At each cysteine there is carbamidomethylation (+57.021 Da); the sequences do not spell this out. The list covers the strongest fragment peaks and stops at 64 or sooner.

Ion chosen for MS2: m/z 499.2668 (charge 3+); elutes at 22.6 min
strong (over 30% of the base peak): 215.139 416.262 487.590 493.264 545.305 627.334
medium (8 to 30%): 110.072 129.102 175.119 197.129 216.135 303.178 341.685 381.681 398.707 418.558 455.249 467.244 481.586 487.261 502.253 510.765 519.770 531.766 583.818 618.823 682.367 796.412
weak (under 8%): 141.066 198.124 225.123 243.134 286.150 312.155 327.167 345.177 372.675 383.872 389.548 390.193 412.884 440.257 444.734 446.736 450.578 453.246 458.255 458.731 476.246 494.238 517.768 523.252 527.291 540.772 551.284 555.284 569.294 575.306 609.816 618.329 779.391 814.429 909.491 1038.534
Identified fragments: y1 +R (175.12), y2 +Q (303.18), y3 +I (416.26), y4 +E (545.31), y5 +H (682.37), y5(2+) (341.69), y6 +N (796.41), y6(2+) (398.71), y7 +L (909.49), y7(2+) (455.25), y8 +E (1038.53), y8(2+) (519.77), y9(2+) +K (583.82), y9(3+) (389.55), y10(2+) +S (627.33), y10(3+) (418.56), b2 +EL (243.13), b7 (814.43), b8(2+) +H (476.25), b9(2+) +E (540.77), y2-NH3 (286.15), y4-H2O (527.29), y6-NH3(2+) (390.19), y7-NH3(2+) (446.74), y8-H2O(2+) (510.77), y9-NH3(2+) (575.31), y10-H2O(2+) (618.33), y10-NH3(2+) (618.82), b2-H2O (225.12), b3-H2O (312.16), b5-H2O (569.29), b8-H2O(2+) (467.24), b9-H2O(2+) (531.77), a2 (215.14), parent-H2O(3+) (493.26), internal SK-H2O (198.12), internal SK (216.14), internal SKE-H2O (327.17), internal SKE (345.18), internal ELNH (494.24), H immonium (110.07)
Peptide call: ELSKELNHEIQR (confidence 99%)
Modified residues: none; Theoretical neutral mass: 1494.7791 Da; Precursor error: -0.3 ppm; Cleavages seen: 10 of 11; Neutral mass: 1494.779 Da; Order not fixed by the main ion series: E1-L2

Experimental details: Conditions of this sample: run type: standard. These are HCD spectra. The sample consists of synthetic peptides.